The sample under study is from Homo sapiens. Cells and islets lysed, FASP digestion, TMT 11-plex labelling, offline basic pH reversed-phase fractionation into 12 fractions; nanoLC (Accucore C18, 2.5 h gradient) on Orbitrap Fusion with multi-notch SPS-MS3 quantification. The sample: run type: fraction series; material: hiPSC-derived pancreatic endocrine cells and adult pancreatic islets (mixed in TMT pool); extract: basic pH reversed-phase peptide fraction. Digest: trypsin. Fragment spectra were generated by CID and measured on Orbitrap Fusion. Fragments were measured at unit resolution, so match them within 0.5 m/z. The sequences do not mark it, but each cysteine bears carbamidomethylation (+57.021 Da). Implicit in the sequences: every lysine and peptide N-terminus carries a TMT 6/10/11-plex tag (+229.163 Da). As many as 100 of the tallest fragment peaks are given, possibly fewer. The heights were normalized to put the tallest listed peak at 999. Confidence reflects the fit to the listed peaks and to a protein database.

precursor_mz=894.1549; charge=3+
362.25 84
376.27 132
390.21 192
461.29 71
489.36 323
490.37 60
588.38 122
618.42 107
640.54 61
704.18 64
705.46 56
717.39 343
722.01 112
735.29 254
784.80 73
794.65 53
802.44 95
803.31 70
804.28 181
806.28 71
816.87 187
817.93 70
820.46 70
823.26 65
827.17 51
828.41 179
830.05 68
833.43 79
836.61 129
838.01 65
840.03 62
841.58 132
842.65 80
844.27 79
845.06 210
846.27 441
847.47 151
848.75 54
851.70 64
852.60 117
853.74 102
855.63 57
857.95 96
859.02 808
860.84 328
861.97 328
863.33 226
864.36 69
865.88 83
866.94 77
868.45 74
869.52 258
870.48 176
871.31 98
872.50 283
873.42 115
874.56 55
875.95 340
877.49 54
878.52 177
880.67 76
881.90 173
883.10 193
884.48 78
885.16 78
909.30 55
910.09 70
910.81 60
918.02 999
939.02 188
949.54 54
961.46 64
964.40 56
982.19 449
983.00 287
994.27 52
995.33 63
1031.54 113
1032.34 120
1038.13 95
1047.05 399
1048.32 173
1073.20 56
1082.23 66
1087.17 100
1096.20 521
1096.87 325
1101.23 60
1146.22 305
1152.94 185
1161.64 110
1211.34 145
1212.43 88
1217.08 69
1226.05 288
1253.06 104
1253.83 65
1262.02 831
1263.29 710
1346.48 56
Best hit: CVVESGGPPKYSDEVELK
Confidence: 99%
Modified residues: only the fixed ones; Chemical formula: C110[13C]12H197N24[15N]3O37S; Precursor mass error: +1.1 ppm; Bonds covered: 12 of 17; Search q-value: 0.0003; Taxon: Homo sapiens; Order not shown by the fragments: E4-S5, P8-K10, E14-V15
Labelled peaks: 376.27 (y1) | 489.36 (y2) | 618.42 (y3) | 846.27 (y5) | 961.46 (y6) | 881.90 (y11(2+)) | 910.81 (y12(2+)) | 939.02 (y13(2+)) | 1047.05 (y15(2+)) | 1146.22 (y17(2+)) | 390.21 (b1) | 588.38 (b3) | 804.28 (b5) | 735.29 (b10(2+)) | 816.87 (b11(2+)) | 860.84 (b12(2+)) | 918.02 (b13(2+)) | 1032.34 (b15(2+)) | 828.41 (y5-H2O) | 1031.54 (y7-NH3) | 362.25 (a1) | 461.29 (a2) | 717.39 (y4 or b4) | 1096.87 (y16(2+) or b16(2+)) | 490.37 (y2+i)